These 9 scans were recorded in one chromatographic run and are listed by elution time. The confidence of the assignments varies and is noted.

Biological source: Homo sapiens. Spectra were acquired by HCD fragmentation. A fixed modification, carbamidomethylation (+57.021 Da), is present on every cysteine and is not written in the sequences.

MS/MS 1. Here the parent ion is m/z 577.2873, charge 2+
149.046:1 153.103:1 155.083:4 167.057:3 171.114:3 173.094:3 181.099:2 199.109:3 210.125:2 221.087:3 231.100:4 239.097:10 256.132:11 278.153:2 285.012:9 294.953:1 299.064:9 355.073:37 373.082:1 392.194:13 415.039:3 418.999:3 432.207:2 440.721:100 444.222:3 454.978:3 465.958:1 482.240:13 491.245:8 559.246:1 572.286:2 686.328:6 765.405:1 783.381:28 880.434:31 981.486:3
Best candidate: ATTPPNQGRPD
Match probability: 0.99
Modified residues: none
Formula: C47H76N16O18
Monoisotopic mass: 1152.5523 Da
Stretches of unproven order: A1-T2, G8-R9, P10-D11
Assignments: 155.08 b2-H2O, 171.11 TP-CO internal, 173.09 b2, 181.10 TP-H2O internal, 199.11 TP internal, 231.10 y2, 256.13 b3-H2O, 392.19 y7^2+, 432.21 y8-NH3^2+, 440.72 y8^2+, 444.22 y4, 482.24 y9-H2O^2+, 491.25 y9^2+, 572.29 y5, 686.33 y6, 783.38 y7, 880.43 y8, 981.49 y9

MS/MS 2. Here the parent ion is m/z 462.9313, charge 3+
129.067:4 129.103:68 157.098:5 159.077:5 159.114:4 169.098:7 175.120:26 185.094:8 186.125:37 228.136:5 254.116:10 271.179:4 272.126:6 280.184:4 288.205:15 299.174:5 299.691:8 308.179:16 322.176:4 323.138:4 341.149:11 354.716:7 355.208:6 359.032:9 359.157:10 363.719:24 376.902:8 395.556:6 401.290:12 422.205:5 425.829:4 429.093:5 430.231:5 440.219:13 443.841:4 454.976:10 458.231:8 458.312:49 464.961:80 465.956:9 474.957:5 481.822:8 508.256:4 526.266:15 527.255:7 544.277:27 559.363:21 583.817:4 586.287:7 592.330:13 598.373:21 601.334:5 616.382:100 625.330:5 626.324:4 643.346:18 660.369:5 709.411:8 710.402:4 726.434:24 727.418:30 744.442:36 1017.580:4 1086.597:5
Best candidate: GKPSSSVQGTGLIR
Match probability: 0.99
Modified residues: none
Formula: C58H103N19O20
Monoisotopic mass: 1385.7627 Da
Stretches of unproven order: G1-K2, P3-S4
Assignments: 157.10 PS-CO internal, 159.08 GT internal, 169.10 b2-NH3, 175.12 y1, 185.09 PS internal, 186.13 b2, 228.14 VQ internal, 254.12 PSS-H2O internal, 271.18 y2-NH3, 272.13 PSS internal, 280.18 y5^2+, 288.21 y2, 299.69 y6-H2O^2+, 322.18 b7^2+, 359.16 PSSS internal, 363.72 y7-H2O^2+, 401.29 y3, 440.22 b5-NH3, 458.23 PSSSV internal, 458.31 y4, 526.27 b6-H2O, 527.26 b6-NH3, 544.28 b6, 559.36 y5, 586.29 PSSSVQ internal, 592.33 y12-H2O^2+, 598.37 y6-H2O, 601.33 y12^2+, 616.38 y6, 625.33 b7-H2O, 626.32 b7-NH3, 643.35 b7, 726.43 y7-H2O, 727.42 y7-NH3, 744.44 y7, 1017.58 y10, 1086.60 y11-H2O

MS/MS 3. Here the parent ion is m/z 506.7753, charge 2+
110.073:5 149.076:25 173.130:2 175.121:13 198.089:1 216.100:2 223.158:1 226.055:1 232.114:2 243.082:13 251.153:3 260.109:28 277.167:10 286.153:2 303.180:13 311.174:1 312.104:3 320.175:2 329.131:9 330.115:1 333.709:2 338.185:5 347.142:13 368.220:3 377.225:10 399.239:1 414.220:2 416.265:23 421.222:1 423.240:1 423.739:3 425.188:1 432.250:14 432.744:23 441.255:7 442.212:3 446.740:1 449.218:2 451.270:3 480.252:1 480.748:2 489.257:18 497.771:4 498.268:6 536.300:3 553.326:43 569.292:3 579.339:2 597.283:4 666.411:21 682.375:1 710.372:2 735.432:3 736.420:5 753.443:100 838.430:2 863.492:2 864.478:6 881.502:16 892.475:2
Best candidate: MQSLHLQR
Match probability: 0.99
Modified residues: none
Formula: C42H73N15O12S
Monoisotopic mass: 1011.5284 Da
Stretches of unproven order: none
Assignments: 110.07 imm. H, 175.12 y1, 198.09 QS-H2O internal, 216.10 QS internal, 223.16 LH-CO internal, 232.11 a2, 243.08 b2-NH3, 251.15 LH internal, 260.11 b2, 277.17 y4^2+, 286.15 y2-NH3, 303.18 y2, 320.18 SLH-H2O internal, 329.13 b3-H2O, 330.12 b3-NH3, 333.71 y5^2+, 338.19 SLH internal, 347.14 b3, 368.22 y6-H2O^2+, 377.23 y6^2+, 399.24 y3-NH3, 416.27 y3, 432.25 y7-H2O^2+, 432.74 y7-NH3^2+, 441.26 y7^2+, 442.21 b4-H2O, 451.27 SLHL internal, 497.77 p-H2O^2+, 498.27 p-NH3^2+, 536.30 y4-NH3, 553.33 y4, 569.29 a5, 597.28 b5, 666.41 y5, 682.38 a6, 710.37 b6, 735.43 y6-H2O, 736.42 y6-NH3, 753.44 y6, 838.43 b7, 863.49 y7-H2O, 864.48 y7-NH3, 881.50 y7

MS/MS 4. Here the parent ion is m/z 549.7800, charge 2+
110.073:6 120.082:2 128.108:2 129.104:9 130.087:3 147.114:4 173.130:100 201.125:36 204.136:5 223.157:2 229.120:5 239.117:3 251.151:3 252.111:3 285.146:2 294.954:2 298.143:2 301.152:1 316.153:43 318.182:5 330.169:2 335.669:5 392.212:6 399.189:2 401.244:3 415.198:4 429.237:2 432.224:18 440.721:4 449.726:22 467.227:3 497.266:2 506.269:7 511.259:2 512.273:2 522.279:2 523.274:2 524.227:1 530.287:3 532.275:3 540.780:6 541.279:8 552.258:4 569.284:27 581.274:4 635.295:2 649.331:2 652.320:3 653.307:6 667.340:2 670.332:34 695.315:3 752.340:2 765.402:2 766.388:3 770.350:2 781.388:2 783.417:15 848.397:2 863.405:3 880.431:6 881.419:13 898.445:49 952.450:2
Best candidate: SLDLTHNNGK
Match probability: 0.90
Modified residues: none
Formula: C45H75N15O17
Monoisotopic mass: 1097.5465 Da
Stretches of unproven order: none
Assignments: 110.07 imm. H, 129.10 y1-H2O, 130.09 y1-NH3, 147.11 y1, 173.13 a2, 201.13 b2, 204.14 y2, 229.12 LD internal, 239.12 TH internal, 252.11 HN internal, 285.15 y5^2+, 298.14 b3-H2O, 301.15 y3-NH3, 316.15 b3, 318.18 y3, 330.17 DLT internal, 335.67 y6^2+, 392.21 y7^2+, 401.24 a4, 415.20 y4-NH3, 429.24 b4, 432.22 y4, 440.72 y8-H2O^2+, 449.73 y8^2+, 467.23 DLTH internal, 497.27 y9-H2O^2+, 506.27 y9^2+, 512.27 b5-H2O, 530.29 b5, 540.78 p-H2O^2+, 541.28 p-H2O^2+ iso1, 552.26 y5-NH3, 569.28 y5, 649.33 b6-H2O, 652.32 y6-H2O, 653.31 y6-NH3, 667.34 b6, 670.33 y6, 765.40 y7-H2O, 766.39 y7-NH3, 781.39 b7, 783.42 y7, 880.43 y8-H2O, 881.42 y8-NH3, 898.45 y8, 952.45 b9

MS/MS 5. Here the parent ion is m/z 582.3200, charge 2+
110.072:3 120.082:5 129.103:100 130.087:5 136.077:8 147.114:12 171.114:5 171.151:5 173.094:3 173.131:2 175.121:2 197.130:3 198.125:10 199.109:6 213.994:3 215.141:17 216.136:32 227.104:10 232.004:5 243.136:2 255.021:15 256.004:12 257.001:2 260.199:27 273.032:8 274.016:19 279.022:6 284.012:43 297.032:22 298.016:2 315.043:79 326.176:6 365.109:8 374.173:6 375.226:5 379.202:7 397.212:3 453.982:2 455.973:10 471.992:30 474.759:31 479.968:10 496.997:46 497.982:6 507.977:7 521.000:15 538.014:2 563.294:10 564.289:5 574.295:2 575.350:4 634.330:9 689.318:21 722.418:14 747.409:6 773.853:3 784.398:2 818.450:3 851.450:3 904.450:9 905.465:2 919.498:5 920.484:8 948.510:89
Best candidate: SKPEFTVDLK
Match probability: 0.90
Modified residues: none
Formula: C53H86N12O17
Monoisotopic mass: 1162.6234 Da
Stretches of unproven order: S1-K2, T6-V7
Assignments: 120.08 imm. F, 129.10 y1-H2O, 130.09 y1-NH3, 147.11 y1, 198.13 b2-H2O, 199.11 b2-NH3, 216.14 b2, 260.20 y2, 374.17 PEF internal, 375.23 y3, 474.76 y8^2+, 574.30 PEFTV internal, 575.35 y5, 689.32 PEFTVD internal, 722.42 y6, 851.45 y7, 904.45 b8, 948.51 y8

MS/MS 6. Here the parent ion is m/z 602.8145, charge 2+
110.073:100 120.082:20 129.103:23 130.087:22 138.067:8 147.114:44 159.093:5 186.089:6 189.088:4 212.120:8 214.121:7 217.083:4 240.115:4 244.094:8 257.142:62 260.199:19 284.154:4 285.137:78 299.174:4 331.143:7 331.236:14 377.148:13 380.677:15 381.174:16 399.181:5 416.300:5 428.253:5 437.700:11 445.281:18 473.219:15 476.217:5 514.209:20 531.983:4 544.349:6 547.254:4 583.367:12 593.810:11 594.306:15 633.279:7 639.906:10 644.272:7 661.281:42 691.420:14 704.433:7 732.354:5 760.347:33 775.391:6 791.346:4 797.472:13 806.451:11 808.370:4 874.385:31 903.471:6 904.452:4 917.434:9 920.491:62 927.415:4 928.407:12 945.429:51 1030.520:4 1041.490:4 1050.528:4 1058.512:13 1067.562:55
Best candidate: HFNDFVNAIK
Match probability: 0.99
Modified residues: none
Formula: C56H81N15O15
Monoisotopic mass: 1203.6037 Da
Stretches of unproven order: none
Assignments: 110.07 imm. H, 120.08 imm. F, 129.10 y1-H2O, 130.09 y1-NH3, 147.11 y1, 186.09 NA internal, 214.12 VN internal, 257.14 a2, 260.20 y2, 285.14 b2, 299.17 NAI internal, 331.14 b5^2+, 331.24 y3, 377.15 FND internal, 380.68 b6^2+, 381.17 b3-H2O, 399.18 b3, 428.25 y4-NH3, 437.70 b7^2+, 445.28 y4, 473.22 b8^2+, 476.22 NDFV internal, 514.21 b4, 544.35 y5, 593.81 p-H2O^2+, 594.31 p-NH3^2+, 633.28 a5, 661.28 b5, 691.42 y6, 732.35 a6, 760.35 b6, 806.45 y7, 874.39 b7, 903.47 y8-NH3, 917.43 a8, 920.49 y8, 927.42 b8-H2O, 928.41 b8-NH3, 945.43 b8, 1030.52 a9, 1041.49 b9-NH3, 1050.53 y9-NH3, 1058.51 b9, 1067.56 y9

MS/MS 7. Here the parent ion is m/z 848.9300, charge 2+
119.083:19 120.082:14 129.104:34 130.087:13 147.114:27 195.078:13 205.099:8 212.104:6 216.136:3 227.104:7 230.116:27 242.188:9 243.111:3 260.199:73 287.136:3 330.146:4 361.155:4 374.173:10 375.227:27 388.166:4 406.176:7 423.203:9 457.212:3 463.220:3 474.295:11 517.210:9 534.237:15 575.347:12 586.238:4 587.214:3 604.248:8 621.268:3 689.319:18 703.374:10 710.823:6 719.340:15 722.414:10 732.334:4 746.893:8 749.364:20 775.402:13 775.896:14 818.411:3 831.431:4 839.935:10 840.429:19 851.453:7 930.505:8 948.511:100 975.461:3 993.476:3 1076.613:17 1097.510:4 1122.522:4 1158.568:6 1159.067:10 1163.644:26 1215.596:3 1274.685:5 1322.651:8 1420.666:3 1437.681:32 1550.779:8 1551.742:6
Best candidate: FGSNQSKPEFTVDLK
Match probability: 0.90
Modified residues: none
Formula: C76H117N19O25
Monoisotopic mass: 1695.8468 Da
Stretches of unproven order: none
Assignments: 120.08 imm. F, 129.10 y1-H2O, 130.09 y1-NH3, 147.11 y1, 205.10 b2, 216.14 SK internal, 227.10 PE internal, 242.19 y2-H2O, 243.11 NQ internal, 260.20 y2, 330.15 SNQ internal, 374.17 PEF internal, 375.23 y3, 388.17 b4-H2O, 406.18 b4, 463.22 FTVD internal, 474.30 y4, 517.21 b5-NH3, 534.24 b5, 575.35 y5, 604.25 b6-NH3, 621.27 b6, 689.32 PEFTVD internal, 703.37 y12^2+, 710.82 b13-NH3^2+, 719.34 b13^2+, 722.41 y6, 732.33 b7-NH3, 746.89 y13^2+, 749.36 b7, 775.40 y14^2+, 839.94 p-H2O^2+, 840.43 p-NH3^2+, 851.45 y7, 930.51 y8-H2O, 948.51 y8, 975.46 b9, 1076.61 y9, 1122.52 b10, 1163.64 y10, 1274.69 y11-NH3, 1322.65 b12, 1437.68 b13

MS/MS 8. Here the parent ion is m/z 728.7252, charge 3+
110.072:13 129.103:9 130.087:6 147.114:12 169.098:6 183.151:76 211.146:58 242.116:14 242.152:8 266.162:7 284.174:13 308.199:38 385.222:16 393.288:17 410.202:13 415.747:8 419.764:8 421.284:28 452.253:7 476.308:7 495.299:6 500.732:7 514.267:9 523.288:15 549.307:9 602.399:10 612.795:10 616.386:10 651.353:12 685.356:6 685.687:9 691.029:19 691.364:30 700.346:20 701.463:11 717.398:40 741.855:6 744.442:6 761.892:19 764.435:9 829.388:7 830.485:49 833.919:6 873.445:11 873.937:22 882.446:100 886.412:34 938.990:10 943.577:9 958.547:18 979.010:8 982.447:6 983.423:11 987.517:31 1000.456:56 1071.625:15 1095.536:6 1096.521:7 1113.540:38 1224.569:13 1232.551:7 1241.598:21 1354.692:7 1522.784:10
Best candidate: LPPLPGSPAIQINGEWETHK
Match probability: 0.98
Modified residues: none
Formula: C100H154N26O29
Monoisotopic mass: 2183.1375 Da
Stretches of unproven order: G6-S7, P8-A9
Assignments: 110.07 imm. H, 129.10 y1-H2O, 130.09 y1-NH3, 147.11 y1, 169.10 PA internal, 183.15 a2, 211.15 b2, 242.12 PGS internal, 242.15 IQ internal, 266.16 y2-H2O, 284.17 y2, 308.20 b3, 385.22 y3, 393.29 a4, 421.28 b4, 452.25 PLPGS internal, 500.73 y8^2+, 514.27 y4, 523.29 PGSPAI internal, 549.31 PPLPGS internal, 612.80 y10-NH3^2+, 691.03 y19^3+, 691.36 y19^3+ iso1, 700.35 y5, 761.89 y13^2+, 829.39 y6, 830.49 b9, 833.92 y15^2+, 873.45 y16-H2O^2+, 873.94 y16-NH3^2+, 882.45 y16^2+, 886.41 y7, 938.99 y17^2+, 979.01 y18-NH3^2+, 982.45 y8-H2O, 983.42 y8-NH3, 987.52 y18^2+, 1000.46 y8, 1071.63 b11, 1095.54 y9-H2O, 1096.52 y9-NH3, 1113.54 y9, 1224.57 y10-NH3, 1241.60 y10, 1354.69 y11, 1522.78 y13

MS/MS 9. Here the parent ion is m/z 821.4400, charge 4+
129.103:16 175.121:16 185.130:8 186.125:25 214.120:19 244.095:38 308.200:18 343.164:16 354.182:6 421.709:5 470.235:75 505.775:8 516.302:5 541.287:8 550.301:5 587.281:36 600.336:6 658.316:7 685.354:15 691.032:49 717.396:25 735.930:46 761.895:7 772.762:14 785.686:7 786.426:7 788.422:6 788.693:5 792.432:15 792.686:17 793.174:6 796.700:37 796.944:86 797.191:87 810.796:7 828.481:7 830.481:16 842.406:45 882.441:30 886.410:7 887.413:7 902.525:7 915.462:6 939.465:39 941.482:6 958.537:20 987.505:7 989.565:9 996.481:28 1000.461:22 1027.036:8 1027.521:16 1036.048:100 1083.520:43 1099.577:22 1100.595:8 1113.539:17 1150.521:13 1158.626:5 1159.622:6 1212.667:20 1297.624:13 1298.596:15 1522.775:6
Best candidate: LQ[Deamidated]ELKISQSALPPLPGSPAIQINGEWETHK
Match probability: 0.45
Also possible: LQELKISQ[Deamidated]SALPPLPGSPAIQINGEWETHK (confidence 0.30); LQELKISQSALPPLPGSPAIQINGEWETHK at M+1 (confidence 0.15)
Assignments for the first candidate: 129.10 y1-H2O, 308.20 LPP internal, 505.78 b9-H2O^2+, 541.29 b10-H2O^2+, 550.30 b10^2+, 691.03 y19^3+, 761.90 y13^2+, 793.17 y29^4+, 828.48 b16-H2O^2+, 882.44 y16^2+, 886.41 y7, 887.41 y7 iso1, 987.51 y18^2+, 1000.46 y8, 1027.04 y19-H2O^2+, 1027.52 y19-NH3^2+, 1036.05 y19^2+, 1113.54 y9, 1212.67 b11, 1522.78 y13